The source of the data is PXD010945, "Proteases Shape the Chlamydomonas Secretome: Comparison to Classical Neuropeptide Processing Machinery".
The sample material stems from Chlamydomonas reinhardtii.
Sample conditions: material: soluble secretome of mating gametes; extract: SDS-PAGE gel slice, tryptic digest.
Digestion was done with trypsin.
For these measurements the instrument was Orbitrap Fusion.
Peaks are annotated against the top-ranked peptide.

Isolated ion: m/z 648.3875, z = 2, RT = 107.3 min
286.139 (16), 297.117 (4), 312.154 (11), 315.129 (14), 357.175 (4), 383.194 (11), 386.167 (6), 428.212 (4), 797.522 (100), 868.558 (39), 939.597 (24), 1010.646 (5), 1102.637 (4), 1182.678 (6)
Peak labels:
797.52,y7
868.56,y8
939.60,y9
1182.68,y12
286.14,b3
357.18,b4
428.21,b5
315.13,GDAA internal
Putative IDs:
  LGDAAAPLLLSVR, 90%
Mods: none | Molecular formula: C58H102N16O17 | Theoretical neutral mass: 1294.7609 Da | Error: -0.3 ppm | Explained intensity: 84% | Cleavages seen: 5 of 12 | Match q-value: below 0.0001 | Protein: pyruvate, phosphate dikinase (CHLRE_17g734548v5, A0A2K3CR97) | Location: 164-176 | Precursor neutral mass: 1294.760 Da